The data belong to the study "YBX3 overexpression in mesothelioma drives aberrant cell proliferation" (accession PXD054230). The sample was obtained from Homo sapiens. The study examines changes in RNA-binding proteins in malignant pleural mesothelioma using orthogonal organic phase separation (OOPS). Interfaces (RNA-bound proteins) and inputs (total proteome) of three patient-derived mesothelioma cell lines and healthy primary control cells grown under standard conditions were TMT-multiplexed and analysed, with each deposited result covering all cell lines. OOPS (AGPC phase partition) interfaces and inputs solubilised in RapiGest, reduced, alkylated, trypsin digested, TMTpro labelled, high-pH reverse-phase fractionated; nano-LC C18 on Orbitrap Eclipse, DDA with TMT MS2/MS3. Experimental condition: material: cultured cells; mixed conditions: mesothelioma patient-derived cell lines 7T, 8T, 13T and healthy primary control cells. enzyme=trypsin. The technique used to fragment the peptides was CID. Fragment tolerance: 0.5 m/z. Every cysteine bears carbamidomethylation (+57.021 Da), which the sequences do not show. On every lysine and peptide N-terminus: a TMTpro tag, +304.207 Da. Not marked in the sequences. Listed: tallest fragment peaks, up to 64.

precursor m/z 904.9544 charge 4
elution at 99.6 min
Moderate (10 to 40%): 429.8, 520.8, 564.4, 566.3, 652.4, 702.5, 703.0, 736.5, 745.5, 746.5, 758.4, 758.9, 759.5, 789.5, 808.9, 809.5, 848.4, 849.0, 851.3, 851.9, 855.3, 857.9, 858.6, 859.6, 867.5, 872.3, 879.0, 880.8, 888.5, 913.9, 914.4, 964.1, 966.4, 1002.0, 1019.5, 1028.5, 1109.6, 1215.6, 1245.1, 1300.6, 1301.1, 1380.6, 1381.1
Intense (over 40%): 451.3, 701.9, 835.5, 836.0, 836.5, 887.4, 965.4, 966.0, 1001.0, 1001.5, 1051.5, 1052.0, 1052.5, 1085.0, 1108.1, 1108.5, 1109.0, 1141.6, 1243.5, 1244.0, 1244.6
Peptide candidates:
  AALANLCIGDVITAIDGENTSNMTHLEAQNR	90%
Modifications: only the fixed ones
Formula: C144[13C]7H251N43[15N]2O53S2
Precursor error: -1.7 ppm
Intensity explained: 22%
Bond coverage: 9 of 30
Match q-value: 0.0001
Species: Homo sapiens
Observed mass: 3615.788 Da
Stretches of unproven order: A1-N5, C7-I8, G9-V11, I12-T13, I15-D16, G17-T20, S21-T24, H25-R31
Peak labels:
| m/z | ion |
|---|---|
| 867.5 | y7 |
| 1300.6 | y11 |
| 851.3 | y15++ |
| 965.4 | y17++ |
| 1001.0 | y18++ |
| 1108.1 | y20++ |
| 1244.0 | y23++ |
| 1380.6 | y25++ |
| 745.5 | b5 |
| 858.6 | b6 |
| 758.4 | y13++ or b12++ |
| 1051.5 | y19++ or b18++ |